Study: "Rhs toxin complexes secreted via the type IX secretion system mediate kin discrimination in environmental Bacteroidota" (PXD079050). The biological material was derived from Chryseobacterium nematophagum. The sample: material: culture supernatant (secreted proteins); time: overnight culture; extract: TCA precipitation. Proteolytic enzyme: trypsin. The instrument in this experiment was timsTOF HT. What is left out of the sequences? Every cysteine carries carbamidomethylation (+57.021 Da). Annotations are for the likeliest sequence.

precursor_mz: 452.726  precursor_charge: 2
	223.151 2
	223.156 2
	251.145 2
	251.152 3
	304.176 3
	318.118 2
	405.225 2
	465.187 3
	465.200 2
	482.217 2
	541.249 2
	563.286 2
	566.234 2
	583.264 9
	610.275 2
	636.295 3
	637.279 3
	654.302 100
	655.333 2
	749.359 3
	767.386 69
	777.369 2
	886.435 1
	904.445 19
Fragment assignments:
y5+ 654.30
y6+ 767.39
precursor+ 904.45
y4+ 583.26
y5-H2O+ 636.30
b3-H2O+ 304.18
y3-NH3+ 465.19
y5-NH3+ 637.28
b2+ 251.15
a2+ 223.16
y4-NH3+ 566.23
b4-H2O+ 405.23
y3+ 482.22
Leading candidate: HLATFCR
Estimated confidence: 99%
Molecular formula: C39H61N13O10S | Theoretical neutral mass: 903.4385 Da | Matched intensity: 91% | Bond coverage: 4 of 6 | Protein: DUF4468 domain-containing protein (D1632_10420, A0A3M7LDC8) | Precursor neutral mass: 903.437 Da